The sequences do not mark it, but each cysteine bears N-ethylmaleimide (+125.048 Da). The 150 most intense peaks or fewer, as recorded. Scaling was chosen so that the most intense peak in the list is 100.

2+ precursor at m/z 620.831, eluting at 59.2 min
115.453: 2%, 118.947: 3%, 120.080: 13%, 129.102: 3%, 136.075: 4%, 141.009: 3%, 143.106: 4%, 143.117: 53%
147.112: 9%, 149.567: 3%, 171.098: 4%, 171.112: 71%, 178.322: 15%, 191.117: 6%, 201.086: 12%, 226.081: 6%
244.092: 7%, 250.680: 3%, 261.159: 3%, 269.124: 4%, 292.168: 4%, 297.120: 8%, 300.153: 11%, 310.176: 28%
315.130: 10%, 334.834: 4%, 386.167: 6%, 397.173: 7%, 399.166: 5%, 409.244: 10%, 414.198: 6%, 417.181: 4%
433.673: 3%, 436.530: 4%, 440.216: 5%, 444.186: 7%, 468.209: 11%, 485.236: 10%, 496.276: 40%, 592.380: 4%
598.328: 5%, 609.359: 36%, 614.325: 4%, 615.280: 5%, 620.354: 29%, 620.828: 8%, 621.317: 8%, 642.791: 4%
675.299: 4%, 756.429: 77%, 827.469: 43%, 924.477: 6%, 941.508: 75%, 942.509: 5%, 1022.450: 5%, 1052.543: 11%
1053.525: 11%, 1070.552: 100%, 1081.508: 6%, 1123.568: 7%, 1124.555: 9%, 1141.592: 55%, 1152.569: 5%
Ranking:
- VAENAFLSVYK (prob. 99%)
PTMs: none | Formula: C58H89N13O17 | Monoisotopic mass: 1239.6499 Da | Explained intensity: 84% | Observed mass: 1239.647 Da
Fragment assignments: 120.080 (Imm-F), 129.102 (y1-H2O), 136.075 (Imm-Y), 143.117 (a2), 147.112 (y1), 171.112 (b2), 201.086 (int AE), 226.081 (int EN-H2O), 244.092 (int EN), 261.159 (int FL), 292.168 (y2-H2O), 297.120 (int AEN-H2O), 300.153 (b3), 310.176 (y2), 315.130 (int AEN), 386.167 (int AENA), 397.173 (b4-NH3), 409.244 (y3), 414.198 (b4), 468.209 (b5-NH3), 485.236 (b5), 496.276 (y4), 609.359 (y5), 615.280 (b6-NH3), 620.828 (p 2+), 756.429 (y6), 827.469 (y7), 924.477 (y8-NH3), 941.508 (y8), 942.509 (y8 iso1), 1052.543 (y9-H2O), 1053.525 (y9-NH3), 1070.552 (y9), 1123.568 (y10-H2O), 1124.555 (y10-NH3), 1141.592 (y10)

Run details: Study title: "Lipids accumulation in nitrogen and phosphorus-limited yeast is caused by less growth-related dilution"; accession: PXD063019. The study covers Yarrowia lipolytica and Rhodotorula toruloides. Conditions of this sample: strain: IFO0880; material: cells; method: label-free data-dependent acquisition, Orbitrap Fusion Lumos. The protein sample was treated with trypsin for digestion. Precursors were fragmented using HCD.